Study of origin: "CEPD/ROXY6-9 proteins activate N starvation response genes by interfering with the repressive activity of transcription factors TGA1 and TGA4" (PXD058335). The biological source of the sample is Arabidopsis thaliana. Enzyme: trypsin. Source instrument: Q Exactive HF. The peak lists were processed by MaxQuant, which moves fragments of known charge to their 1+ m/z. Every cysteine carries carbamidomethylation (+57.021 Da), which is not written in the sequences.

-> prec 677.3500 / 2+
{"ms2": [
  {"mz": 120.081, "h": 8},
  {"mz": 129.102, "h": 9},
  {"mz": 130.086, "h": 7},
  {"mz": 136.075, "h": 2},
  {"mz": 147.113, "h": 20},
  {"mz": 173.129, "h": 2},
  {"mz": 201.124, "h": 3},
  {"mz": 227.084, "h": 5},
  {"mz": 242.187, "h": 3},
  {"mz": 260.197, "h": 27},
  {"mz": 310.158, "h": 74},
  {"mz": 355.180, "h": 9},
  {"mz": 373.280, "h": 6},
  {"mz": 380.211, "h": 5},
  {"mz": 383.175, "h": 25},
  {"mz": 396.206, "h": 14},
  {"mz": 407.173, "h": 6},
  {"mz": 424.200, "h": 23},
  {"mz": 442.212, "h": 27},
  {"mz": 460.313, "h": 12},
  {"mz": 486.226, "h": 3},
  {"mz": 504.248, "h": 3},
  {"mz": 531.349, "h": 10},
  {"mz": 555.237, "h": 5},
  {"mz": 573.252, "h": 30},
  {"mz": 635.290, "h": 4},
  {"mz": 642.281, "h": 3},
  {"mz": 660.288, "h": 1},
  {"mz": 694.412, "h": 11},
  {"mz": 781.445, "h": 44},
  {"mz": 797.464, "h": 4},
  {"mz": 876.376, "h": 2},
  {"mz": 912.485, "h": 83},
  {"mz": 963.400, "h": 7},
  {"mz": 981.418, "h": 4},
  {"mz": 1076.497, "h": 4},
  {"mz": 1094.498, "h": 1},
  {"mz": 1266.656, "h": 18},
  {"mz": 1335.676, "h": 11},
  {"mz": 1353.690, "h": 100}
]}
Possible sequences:
  SK[Biotin]MSYASILK (leaning)
Labelled peaks: {"y1-H2O": 129.102, "y1-NH3": 130.086, "Y immonium": 136.075, "y1": 147.113, "internal SI-CO": 173.129, "internal SI": 201.124, "y2-H2O": 242.187, "y2": 260.197, "y3": 373.280, "b2-H2O": 424.200, "b2": 442.212, "y4": 460.313, "y5": 531.349, "b3-H2O": 555.237, "b3": 573.252, "b4": 660.288, "y6": 694.412, "y7": 781.445, "b6-H2O": 876.376, "y8": 912.485, "b7-H2O": 963.400, "b7": 981.418, "b8-H2O": 1076.497, "b8": 1094.498, "y9": 1266.656, "precursor": 1353.690}